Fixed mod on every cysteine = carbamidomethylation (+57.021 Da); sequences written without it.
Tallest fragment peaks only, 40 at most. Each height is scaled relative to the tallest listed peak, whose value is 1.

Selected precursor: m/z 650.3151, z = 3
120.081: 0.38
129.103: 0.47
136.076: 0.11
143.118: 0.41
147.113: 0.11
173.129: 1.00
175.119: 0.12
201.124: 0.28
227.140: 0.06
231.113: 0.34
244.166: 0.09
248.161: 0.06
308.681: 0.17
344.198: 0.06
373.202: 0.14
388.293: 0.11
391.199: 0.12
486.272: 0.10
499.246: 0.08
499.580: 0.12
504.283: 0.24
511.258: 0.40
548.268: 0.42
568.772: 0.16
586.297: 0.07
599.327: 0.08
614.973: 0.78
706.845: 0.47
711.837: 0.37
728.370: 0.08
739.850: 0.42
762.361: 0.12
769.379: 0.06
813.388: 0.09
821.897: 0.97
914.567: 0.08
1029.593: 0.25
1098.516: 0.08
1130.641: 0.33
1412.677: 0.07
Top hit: not identified
Neutral mass: 1947.923 Da

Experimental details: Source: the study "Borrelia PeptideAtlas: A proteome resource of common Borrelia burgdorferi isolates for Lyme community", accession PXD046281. In terms of species, the sample is from Borreliella burgdorferi. Recorded for this sample: run type: fraction series; strain: B31-5A4; extract: total proteome, high pH reversed-phase fractionation; fraction: fraction 3.